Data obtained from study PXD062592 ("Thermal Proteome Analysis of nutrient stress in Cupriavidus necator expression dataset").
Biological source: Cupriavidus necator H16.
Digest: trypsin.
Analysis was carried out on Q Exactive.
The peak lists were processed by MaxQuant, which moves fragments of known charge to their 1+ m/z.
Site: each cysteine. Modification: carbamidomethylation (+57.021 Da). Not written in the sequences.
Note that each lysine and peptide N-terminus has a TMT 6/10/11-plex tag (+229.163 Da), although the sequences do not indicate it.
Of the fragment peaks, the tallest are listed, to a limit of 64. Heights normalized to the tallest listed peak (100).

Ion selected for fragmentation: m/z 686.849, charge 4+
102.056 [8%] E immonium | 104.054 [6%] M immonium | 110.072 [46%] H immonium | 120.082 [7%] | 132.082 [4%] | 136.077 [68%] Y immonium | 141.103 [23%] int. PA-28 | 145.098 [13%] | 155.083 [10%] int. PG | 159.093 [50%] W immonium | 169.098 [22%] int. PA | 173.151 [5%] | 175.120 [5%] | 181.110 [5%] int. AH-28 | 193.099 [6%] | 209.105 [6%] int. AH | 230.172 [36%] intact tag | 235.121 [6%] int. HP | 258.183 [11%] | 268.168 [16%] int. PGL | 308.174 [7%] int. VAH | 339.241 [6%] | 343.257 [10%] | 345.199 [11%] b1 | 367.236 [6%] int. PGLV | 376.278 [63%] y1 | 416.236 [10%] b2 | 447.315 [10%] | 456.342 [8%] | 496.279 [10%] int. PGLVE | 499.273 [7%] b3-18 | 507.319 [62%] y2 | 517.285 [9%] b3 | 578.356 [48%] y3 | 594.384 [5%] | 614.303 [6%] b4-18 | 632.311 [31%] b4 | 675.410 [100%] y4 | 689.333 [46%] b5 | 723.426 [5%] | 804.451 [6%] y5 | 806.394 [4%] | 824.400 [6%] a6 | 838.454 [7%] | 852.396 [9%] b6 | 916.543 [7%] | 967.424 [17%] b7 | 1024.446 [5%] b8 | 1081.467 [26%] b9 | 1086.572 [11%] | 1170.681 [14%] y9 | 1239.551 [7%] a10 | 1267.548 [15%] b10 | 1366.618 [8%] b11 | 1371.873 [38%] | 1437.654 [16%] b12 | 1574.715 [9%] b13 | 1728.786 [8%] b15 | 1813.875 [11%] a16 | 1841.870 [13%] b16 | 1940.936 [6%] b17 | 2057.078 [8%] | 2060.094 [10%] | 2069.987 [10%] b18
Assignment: DATDGYDGGWVAHPGLVEPAMK (very strong, 99%)
Mods: only the fixed ones
Theoretical neutral mass: 2743.3681 Da
Bonds covered: 20 of 21
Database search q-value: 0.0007
Observed mass: 2743.367 Da